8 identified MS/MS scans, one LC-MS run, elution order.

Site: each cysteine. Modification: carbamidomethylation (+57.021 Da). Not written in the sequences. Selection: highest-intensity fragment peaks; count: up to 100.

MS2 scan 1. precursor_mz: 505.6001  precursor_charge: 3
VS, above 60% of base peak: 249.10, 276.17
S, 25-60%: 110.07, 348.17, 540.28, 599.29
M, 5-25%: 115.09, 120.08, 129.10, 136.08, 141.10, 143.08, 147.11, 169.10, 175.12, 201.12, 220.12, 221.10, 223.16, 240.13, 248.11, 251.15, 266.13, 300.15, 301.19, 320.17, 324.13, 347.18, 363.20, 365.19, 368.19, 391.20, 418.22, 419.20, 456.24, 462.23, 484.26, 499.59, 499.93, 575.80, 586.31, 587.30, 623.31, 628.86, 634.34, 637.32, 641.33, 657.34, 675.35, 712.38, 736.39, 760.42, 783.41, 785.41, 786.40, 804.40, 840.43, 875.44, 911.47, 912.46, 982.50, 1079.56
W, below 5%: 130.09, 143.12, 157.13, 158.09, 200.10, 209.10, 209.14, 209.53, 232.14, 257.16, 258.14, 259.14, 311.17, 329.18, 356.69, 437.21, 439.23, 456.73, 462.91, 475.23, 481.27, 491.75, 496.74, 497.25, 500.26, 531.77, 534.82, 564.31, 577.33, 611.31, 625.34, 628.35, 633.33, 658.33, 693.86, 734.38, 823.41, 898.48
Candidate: QHVAPAAQLHADTR (0.99)
Modifications: none
Backbone bonds with an ion: 13 of 13
What each peak is: 110.07 -> H immonium, 115.09 -> int. AA-CO, 141.10 -> int. AP-CO, 143.08 -> int. AA, 158.09 -> y1-NH3, 169.10 -> int. AP, 175.12 -> y1, 200.10 -> int. AQ, 209.10 -> int. HA, 223.16 -> int. LH-CO, 240.13 -> int. APA, 248.11 -> b2-H2O, 249.10 -> b2-NH3, 251.15 -> int. LH, 258.14 -> b5-H2O(2+), 259.14 -> y2-NH3, 266.13 -> b2, 276.17 -> y2, 300.15 -> y5(2+), 311.17 -> int. APAA, 324.13 -> int. HAD, 329.18 -> b7-H2O(2+), 348.17 -> b3-NH3, 356.69 -> y6(2+), 365.19 -> b3, 368.19 -> int. PAAQ, 391.20 -> y3, 418.22 -> b4-H2O, 419.20 -> b4-NH3, 456.24 -> y8(2+), 462.23 -> y4, 462.91 -> y13(3+), 481.27 -> int. PAAQL, 491.75 -> y9(2+), 499.59 -> p-H2O(3+), 499.93 -> p-NH3(3+), 531.77 -> y10-NH3(2+), 540.28 -> y10(2+), 575.80 -> y11(2+), 586.31 -> b6-H2O, 587.30 -> b6-NH3, 599.29 -> y5, 611.31 -> b12-H2O(2+), 625.34 -> y12(2+), 657.34 -> b7-H2O, 658.33 -> b7-NH3, 693.86 -> y13(2+), 712.38 -> y6, 785.41 -> b8-H2O, 823.41 -> y7-NH3, 840.43 -> y7, 911.47 -> y8, 982.50 -> y9, 1079.56 -> y10

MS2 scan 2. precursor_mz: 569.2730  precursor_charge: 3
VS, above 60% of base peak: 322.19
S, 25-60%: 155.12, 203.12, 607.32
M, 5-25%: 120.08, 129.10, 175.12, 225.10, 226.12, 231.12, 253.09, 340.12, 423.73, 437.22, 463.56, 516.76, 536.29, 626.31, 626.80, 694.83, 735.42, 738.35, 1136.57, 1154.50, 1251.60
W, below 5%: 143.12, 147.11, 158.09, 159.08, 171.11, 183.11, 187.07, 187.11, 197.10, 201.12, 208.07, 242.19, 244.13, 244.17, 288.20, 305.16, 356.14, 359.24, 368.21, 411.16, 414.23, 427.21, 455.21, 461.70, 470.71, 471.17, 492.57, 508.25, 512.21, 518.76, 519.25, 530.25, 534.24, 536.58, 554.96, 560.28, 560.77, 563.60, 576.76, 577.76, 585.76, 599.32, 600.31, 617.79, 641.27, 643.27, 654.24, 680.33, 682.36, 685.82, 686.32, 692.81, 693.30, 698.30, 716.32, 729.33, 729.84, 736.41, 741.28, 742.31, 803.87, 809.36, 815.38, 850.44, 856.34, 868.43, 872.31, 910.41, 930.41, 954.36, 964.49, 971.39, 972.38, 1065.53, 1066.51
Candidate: VMSHDATNDKAVDFR (0.99)
Modifications: none
Backbone bonds with an ion: 14 of 14
What each peak is: 120.08 -> F immonium, 143.12 -> int. AV-CO, 158.09 -> y1-NH3, 159.08 -> int. DA-CO, 171.11 -> int. AV, 175.12 -> y1, 187.07 -> int. DA, 197.10 -> int. SH-CO, 203.12 -> a2, 225.10 -> int. SH, 231.12 -> b2, 244.13 -> int. DK, 253.09 -> int. HD, 305.16 -> y2-NH3, 322.19 -> y2, 340.12 -> int. SHD, 356.14 -> int. MSH, 368.21 -> y6(2+), 411.16 -> int. SHDA, 414.23 -> int. DKAV, 437.22 -> y3, 455.21 -> b4, 463.56 -> y12(3+), 471.17 -> int. MSHD, 492.57 -> y13(3+), 519.25 -> y4-NH3, 536.29 -> y4, 560.28 -> y10-NH3(2+), 576.76 -> b11-H2O(2+), 585.76 -> b11(2+), 607.32 -> y5, 617.79 -> y11-NH3(2+), 626.31 -> y11(2+), 641.27 -> b6, 686.32 -> y12-NH3(2+), 692.81 -> b13(2+), 693.30 -> b13(2+) M+1, 694.83 -> y12(2+), 729.84 -> y13-NH3(2+), 735.42 -> y6, 738.35 -> y13(2+), 803.87 -> y14(2+), 850.44 -> y7, 954.36 -> b9-NH3, 964.49 -> y8, 971.39 -> b9, 1065.53 -> y9, 1136.57 -> y10, 1251.60 -> y11

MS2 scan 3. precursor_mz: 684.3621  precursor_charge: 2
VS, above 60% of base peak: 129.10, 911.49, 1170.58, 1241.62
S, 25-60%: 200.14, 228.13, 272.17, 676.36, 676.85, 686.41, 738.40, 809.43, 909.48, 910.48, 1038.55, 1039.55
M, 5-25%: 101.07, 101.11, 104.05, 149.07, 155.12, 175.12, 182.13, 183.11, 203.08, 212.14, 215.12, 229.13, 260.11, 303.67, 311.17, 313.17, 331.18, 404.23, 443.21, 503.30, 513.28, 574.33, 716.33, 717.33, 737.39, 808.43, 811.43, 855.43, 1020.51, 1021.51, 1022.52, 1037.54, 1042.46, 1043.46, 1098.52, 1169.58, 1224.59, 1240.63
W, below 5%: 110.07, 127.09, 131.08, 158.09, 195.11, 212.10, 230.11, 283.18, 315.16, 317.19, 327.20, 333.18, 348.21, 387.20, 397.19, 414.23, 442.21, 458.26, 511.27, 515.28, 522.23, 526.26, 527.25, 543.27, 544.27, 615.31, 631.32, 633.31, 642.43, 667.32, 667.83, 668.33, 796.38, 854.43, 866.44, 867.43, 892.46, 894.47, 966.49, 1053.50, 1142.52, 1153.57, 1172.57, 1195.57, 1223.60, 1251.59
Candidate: KAMQTAYAVSAAR (0.99)
Modifications: none
Backbone bonds with an ion: 10 of 12
What each peak is: 101.07 -> Q immonium, 101.11 -> a1, 104.05 -> M immonium, 158.09 -> y1-NH3, 175.12 -> y1, 182.13 -> b2-H2O, 183.11 -> b2-NH3, 200.14 -> b2, 212.10 -> int. SAA-H2O, 230.11 -> int. SAA, 313.17 -> b3-H2O, 317.19 -> y3, 331.18 -> b3, 387.20 -> y4-NH3, 404.23 -> y4, 442.21 -> b4-NH3, 503.30 -> y5, 543.27 -> b5-NH3, 574.33 -> y6, 631.32 -> b6, 737.39 -> y7, 808.43 -> y8, 892.46 -> y9-NH3, 909.48 -> y9, 1020.51 -> y10-NH3, 1037.54 -> y10

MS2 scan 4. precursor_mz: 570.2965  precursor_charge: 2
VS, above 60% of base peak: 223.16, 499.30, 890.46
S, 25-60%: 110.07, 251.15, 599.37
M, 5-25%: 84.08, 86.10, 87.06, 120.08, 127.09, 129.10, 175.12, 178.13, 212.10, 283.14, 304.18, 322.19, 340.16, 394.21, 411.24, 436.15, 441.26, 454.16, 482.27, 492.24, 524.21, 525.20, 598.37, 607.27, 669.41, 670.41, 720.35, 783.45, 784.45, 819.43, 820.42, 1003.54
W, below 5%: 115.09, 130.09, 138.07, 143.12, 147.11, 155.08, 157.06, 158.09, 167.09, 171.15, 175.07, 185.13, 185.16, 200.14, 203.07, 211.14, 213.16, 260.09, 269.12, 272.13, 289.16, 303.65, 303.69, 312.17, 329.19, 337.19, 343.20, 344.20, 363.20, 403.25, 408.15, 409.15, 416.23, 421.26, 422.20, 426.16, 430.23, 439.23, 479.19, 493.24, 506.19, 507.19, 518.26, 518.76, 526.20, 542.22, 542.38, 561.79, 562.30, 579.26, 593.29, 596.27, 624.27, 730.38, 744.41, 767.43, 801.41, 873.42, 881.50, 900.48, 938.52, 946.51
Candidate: SDGPNAVPLNR (0.99)
Modifications: none
Backbone bonds with an ion: 8 of 10
What each peak is: 86.10 -> L/I immonium, 87.06 -> N immonium, 158.09 -> y1-NH3, 175.07 -> a2, 175.12 -> y1, 203.07 -> b2, 260.09 -> b3, 269.12 -> int. GPN, 272.13 -> y2-NH3, 283.14 -> int. PNA, 289.16 -> y2, 340.16 -> int. GPNA, 454.16 -> b5-NH3, 482.27 -> y4-NH3, 499.30 -> y4, 518.26 -> y10-NH3(2+), 524.21 -> b6-H2O, 542.22 -> b6, 598.37 -> y5, 669.41 -> y6, 783.45 -> y7

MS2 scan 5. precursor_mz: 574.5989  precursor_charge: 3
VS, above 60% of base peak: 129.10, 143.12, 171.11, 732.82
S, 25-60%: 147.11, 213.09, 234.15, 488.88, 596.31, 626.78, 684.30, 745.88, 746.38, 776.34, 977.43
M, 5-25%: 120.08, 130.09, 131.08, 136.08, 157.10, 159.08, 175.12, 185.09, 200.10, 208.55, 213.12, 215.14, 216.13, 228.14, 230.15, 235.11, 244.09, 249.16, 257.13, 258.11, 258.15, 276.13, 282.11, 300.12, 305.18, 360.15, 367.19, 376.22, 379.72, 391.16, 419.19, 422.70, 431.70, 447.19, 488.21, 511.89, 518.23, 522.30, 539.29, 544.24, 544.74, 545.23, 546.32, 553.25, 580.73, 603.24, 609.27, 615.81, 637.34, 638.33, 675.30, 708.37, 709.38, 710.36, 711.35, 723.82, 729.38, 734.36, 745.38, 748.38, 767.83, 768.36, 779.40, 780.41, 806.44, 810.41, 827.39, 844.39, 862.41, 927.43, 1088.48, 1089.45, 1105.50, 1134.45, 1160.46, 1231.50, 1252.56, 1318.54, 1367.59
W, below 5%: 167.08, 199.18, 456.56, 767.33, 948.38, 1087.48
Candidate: VASPDFQDEHGYAASK (0.99)
Modifications: none
Backbone bonds with an ion: 14 of 15
What each peak is: 120.08 -> F immonium, 129.10 -> y1-H2O, 130.09 -> y1-NH3, 131.08 -> int. AS-CO, 136.08 -> Y immonium, 143.12 -> a2, 147.11 -> y1, 157.10 -> int. SP-CO, 159.08 -> int. AS, 167.08 -> int. SP-H2O, 171.11 -> b2, 185.09 -> int. SP, 213.09 -> int. PD, 216.13 -> y2-H2O, 230.15 -> a3, 234.15 -> y2, 235.11 -> int. YA, 244.09 -> int. QD, 258.15 -> b3, 276.13 -> int. FQ, 282.11 -> int. SPD-H2O, 300.12 -> int. SPD, 305.18 -> y3, 367.19 -> y7(2+), 376.22 -> y4, 391.16 -> int. DFQ, 422.70 -> y8-H2O(2+), 431.70 -> y8(2+), 447.19 -> int. SPDF, 488.21 -> int. PDFQ, 488.88 -> y13(3+), 539.29 -> y5, 544.24 -> y10-H2O(2+), 544.74 -> y10-NH3(2+), 553.25 -> y10(2+), 596.31 -> y6, 603.24 -> int. PDFQD, 626.78 -> y11(2+), 684.30 -> y12(2+), 723.82 -> y13-H2O(2+), 732.82 -> y13(2+), 767.33 -> y14-H2O(2+), 767.83 -> y14-NH3(2+), 776.34 -> y14(2+), 844.39 -> y8-H2O, 862.41 -> y8, 977.43 -> y9, 1087.48 -> y10-H2O, 1105.50 -> y10, 1252.56 -> y11, 1367.59 -> y12

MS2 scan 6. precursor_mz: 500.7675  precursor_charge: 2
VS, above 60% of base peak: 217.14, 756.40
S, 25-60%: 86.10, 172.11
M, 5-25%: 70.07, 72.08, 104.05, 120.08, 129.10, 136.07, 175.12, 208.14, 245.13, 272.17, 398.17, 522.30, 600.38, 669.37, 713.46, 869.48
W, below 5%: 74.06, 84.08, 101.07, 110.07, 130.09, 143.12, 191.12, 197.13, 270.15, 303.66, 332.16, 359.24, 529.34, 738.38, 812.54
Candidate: MISFYLAR (0.99)
Modifications: none
Backbone bonds with an ion: 6 of 7
What each peak is: 86.10 -> L/I immonium, 104.05 -> M immonium, 120.08 -> F immonium, 136.07 -> Y immonium, 175.12 -> y1, 217.14 -> a2, 245.13 -> b2, 332.16 -> b3, 359.24 -> y3, 398.17 -> int. SFY, 522.30 -> y4, 669.37 -> y5, 756.40 -> y6, 869.48 -> y7

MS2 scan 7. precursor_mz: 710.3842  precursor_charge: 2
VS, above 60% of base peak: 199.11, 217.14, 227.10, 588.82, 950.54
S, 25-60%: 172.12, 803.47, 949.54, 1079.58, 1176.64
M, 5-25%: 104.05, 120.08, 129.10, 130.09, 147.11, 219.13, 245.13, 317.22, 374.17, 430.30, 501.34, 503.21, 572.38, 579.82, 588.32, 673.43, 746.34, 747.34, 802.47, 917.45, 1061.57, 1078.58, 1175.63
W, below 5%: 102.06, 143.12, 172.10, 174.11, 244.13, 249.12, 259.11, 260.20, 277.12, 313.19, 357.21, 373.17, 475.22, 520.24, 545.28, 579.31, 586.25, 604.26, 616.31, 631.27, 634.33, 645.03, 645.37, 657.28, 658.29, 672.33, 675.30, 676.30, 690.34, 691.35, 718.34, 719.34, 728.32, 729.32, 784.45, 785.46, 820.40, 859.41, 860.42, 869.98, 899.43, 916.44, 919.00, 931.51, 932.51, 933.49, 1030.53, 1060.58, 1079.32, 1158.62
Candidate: MLPEFETAALGLK (0.99)
Modifications: none
Backbone bonds with an ion: 11 of 12
What each peak is: 102.06 -> E immonium, 104.05 -> M immonium, 120.08 -> F immonium, 129.10 -> y1-H2O, 130.09 -> y1-NH3, 147.11 -> y1, 217.14 -> a2, 244.13 -> int. TAA, 245.13 -> b2, 260.20 -> y2, 313.19 -> int. AALG, 317.22 -> y3, 357.21 -> int. TAAL, 373.17 -> int. ETAA, 374.17 -> int. PEF, 430.30 -> y4, 501.34 -> y5, 503.21 -> int. PEFE, 572.38 -> y6, 579.31 -> y11-H2O(2+), 588.32 -> y11(2+), 604.26 -> int. PEFET, 673.43 -> y7, 675.30 -> int. PEFETA, 719.34 -> a6, 729.32 -> b6-H2O, 747.34 -> b6, 802.47 -> y8, 932.51 -> y9-NH3, 949.54 -> y9, 1078.58 -> y10, 1158.62 -> y11-NH3, 1175.63 -> y11

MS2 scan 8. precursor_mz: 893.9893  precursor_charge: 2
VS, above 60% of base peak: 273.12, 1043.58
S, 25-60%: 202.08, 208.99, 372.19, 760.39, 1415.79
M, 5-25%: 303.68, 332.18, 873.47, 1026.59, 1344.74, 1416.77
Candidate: NSAVASTIGLLDLSAQAR (0.90)
Modifications: none
Backbone bonds with an ion: 7 of 17
What each peak is: 202.08 -> b2, 273.12 -> b3, 372.19 -> b4, 760.39 -> y7, 873.47 -> y8, 1043.58 -> y10, 1344.74 -> y13, 1415.79 -> y14

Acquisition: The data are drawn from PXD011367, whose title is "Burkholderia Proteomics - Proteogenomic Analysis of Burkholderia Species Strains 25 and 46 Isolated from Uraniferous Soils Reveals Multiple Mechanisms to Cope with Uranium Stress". In terms of species, the sample is from Burkholderia sp. H5.7(2011). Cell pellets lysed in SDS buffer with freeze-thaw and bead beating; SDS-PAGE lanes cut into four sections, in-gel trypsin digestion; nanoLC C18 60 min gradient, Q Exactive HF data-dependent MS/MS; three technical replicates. Sample conditions: strain: SRS-46; genome: SAMN08567954; material: cells; treatment: untreated (no uranium); dose: 0 µM uranium; time: 1 day; medium: 4 M medium with 0.04% yeast extract. The proteins had been digested by trypsin.